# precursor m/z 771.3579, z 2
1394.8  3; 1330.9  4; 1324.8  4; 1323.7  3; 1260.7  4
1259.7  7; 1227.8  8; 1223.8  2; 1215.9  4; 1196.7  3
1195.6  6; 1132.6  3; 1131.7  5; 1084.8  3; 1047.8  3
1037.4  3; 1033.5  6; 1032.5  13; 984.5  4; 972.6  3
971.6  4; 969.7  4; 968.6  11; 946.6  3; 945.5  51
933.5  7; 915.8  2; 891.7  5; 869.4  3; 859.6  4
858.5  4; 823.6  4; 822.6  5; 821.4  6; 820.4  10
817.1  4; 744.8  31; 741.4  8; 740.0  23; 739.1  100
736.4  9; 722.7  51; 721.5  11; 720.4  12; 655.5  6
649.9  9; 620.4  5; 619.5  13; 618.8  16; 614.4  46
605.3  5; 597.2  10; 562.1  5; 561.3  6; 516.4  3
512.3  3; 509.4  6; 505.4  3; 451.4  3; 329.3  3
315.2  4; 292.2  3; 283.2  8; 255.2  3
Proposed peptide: [+27.9949]-SQAPGQPGASQWGSR
Chance of being right: 35%
Alternatives: none close
Peak labels: 945.5 (y(9)) | 614.4 (y(12)^2) | 720.4 (y(6)) | 597.2 (b(6)) | 649.9 (y(13)^2) | 1227.8 (y(12)) | 1195.6 (a(12)) | 315.2 (b(3)) | 451.4 (b(5)-H2O) | 946.6 (y(9) iso1) | 1037.4 (b(11)) | 505.4 (y(4)) | 1223.8 (b(12))

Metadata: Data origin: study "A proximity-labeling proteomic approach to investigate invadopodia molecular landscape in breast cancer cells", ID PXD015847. The sample under study is from Homo sapiens. Recorded for this sample: strain: MDA-MB-231; material: cells; extract: avidin pulldown of biotinylated proteins. Protease: trypsin. Measurements were performed with LTQ Orbitrap Velos as the instrument. Expect fragment mass errors of up to 0.5 m/z.